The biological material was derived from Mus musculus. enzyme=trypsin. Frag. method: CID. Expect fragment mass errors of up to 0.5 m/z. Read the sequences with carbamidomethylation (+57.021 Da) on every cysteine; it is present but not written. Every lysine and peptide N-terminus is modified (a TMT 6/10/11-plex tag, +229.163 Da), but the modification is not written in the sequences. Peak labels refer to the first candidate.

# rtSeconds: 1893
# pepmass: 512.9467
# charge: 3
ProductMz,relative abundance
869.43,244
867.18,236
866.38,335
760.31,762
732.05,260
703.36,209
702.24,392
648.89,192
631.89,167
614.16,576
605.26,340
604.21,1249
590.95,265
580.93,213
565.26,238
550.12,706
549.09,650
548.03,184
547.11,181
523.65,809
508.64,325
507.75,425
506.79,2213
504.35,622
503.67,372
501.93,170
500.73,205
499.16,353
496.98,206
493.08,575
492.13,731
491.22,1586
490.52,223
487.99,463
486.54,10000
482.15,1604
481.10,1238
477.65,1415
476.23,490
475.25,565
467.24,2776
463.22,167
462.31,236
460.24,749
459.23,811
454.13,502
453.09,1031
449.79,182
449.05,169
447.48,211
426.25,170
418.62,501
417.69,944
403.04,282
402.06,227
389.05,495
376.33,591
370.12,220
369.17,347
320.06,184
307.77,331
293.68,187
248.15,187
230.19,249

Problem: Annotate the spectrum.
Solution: 376.33 (y1), 491.22 (y2), 604.21 (y3), 760.31 (y5), 462.31 (y6^2), 614.16 (b3), 417.69 (b5^2), 467.24 (b6^2), 523.65 (b7^2), 453.09 (y6-18^2), 459.23 (b2-18), 506.79 (precursor-18^3), 605.26 (y3 M+1)

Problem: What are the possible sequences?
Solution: SCHYGVIDK 99%

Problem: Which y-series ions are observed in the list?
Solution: y1, y2, y3, y5 and y6.

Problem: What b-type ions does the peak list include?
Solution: b3, b5, b6 and b7.

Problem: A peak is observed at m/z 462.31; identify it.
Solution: The peak at m/z 462.31 is assigned to y6^2, which represents the last 6 residues (YGVIDK), charge 2+.

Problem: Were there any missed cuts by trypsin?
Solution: No missed cleavages.